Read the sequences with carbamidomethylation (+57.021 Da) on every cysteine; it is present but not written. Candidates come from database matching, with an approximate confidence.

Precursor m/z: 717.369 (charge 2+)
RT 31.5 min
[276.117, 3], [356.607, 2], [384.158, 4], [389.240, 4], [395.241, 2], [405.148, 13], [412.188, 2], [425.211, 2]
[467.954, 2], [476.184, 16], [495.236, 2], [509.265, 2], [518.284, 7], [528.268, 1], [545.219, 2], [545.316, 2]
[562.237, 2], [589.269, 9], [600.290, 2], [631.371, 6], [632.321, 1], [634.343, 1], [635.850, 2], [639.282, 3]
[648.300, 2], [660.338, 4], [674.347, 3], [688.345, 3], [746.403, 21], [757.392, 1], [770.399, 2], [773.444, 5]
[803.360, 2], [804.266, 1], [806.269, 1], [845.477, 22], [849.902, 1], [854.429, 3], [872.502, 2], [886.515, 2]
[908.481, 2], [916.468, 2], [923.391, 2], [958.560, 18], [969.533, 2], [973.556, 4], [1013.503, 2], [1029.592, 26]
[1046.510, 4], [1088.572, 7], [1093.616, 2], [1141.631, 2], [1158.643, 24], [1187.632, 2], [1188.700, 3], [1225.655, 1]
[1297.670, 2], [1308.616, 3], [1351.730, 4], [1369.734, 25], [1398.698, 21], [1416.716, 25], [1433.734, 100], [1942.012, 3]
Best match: M(ox)QEALVDLELEK
Confidence: 99%
Also possible: none
Intensity explained: 61%
Bond coverage: 8 of 11
Protein match: Mitotic spindle assembly checkpoint protein MAD1 (Mad1l1, Q9WTX8)
Organism: Mus musculus
Neutral mass: 1432.723 Da
Fragment annotation: y(3) at 389.240, b(3) at 405.148, b(4)-CH4SO at 412.188, b(4) at 476.184, y(4) at 518.284, b(5) at 589.269, y(5) at 631.371, b(6) at 688.345, y(6) at 746.403, b(7) at 803.360, y(7) at 845.477, b(8) at 916.468, y(8) at 958.560, y(9) at 1029.592, y(10)-NH3 at 1141.631, y(10) at 1158.643, precursor at 1433.734

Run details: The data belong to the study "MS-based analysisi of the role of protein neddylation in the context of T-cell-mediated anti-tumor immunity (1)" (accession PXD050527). Organism: Mus musculus. Proteins resolved by SDS-PAGE (4-12% Bis-Tris), SYPRO Ruby stained; each lane reduced, alkylated and in-gel trypsin digested; peptides analysed by LC-MS/MS on a timsTOF Pro. Recorded for this sample: extract: SDS-PAGE lane, in-gel tryptic digest. Proteins were digested with trypsin. The instrument in this experiment was timsTOF Pro.